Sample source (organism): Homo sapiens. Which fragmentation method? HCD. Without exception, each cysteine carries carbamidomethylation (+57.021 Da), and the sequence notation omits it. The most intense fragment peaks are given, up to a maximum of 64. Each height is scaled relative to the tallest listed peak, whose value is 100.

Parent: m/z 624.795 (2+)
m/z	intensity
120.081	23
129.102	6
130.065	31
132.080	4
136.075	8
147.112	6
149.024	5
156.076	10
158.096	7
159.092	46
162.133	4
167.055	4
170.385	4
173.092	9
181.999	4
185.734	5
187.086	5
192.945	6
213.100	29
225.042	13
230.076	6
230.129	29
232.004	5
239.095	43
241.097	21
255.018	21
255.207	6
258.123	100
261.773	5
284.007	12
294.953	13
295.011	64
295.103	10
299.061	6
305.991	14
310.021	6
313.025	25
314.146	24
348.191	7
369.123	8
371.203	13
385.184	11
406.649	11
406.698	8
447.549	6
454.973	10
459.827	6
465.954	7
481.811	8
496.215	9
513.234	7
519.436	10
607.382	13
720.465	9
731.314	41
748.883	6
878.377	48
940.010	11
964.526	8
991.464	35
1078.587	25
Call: WALFSMQATGH
Match confidence: confident
Could also be: none found
Modifications: none
Chemical formula: C57H81N15O15S
Theoretical neutral mass: 1247.5757 Da
Explained intensity: 46%
Bond coverage: 8 of 10
Source protein: Lipid transferase CIDEC (CIDEC, Q96AQ7)
Location: 190-200
Precursor neutral mass: 1247.575 Da
Explained peaks:
120.081	23	imm. F
129.102	6	?
130.065	31	?
132.080	4	?
136.075	8	?
147.112	6	?
149.024	5	?
156.076	10	y1
158.096	7	?
159.092	46	imm. W
162.133	4	?
167.055	4	?
170.385	4	?
173.092	9	internal AT
181.999	4	?
185.734	5	?
187.086	5	?
192.945	6	?
213.100	29	y2
225.042	13	?
230.076	6	?
230.129	29	a2
232.004	5	?
239.095	43	?
241.097	21	?
255.018	21	?
255.207	6	?
258.123	100	b2
261.773	5	?
284.007	12	?
294.953	13	?
295.011	64	?
295.103	10	?
299.061	6	?
305.991	14	?
310.021	6	?
313.025	25	?
314.146	24	y3
348.191	7	internal LFS
369.123	8	?
371.203	13	b3
385.184	11	y4
406.649	11	?
406.698	8	?
447.549	6	?
454.973	10	?
459.827	6	?
465.954	7	?
481.811	8	?
496.215	9	y5-NH3
513.234	7	y5
519.436	10	?
607.382	13	?
720.465	9	?
731.314	41	y7
748.883	6	?
878.377	48	y8
940.010	11	?
964.526	8	?
991.464	35	y9
1078.587	25	?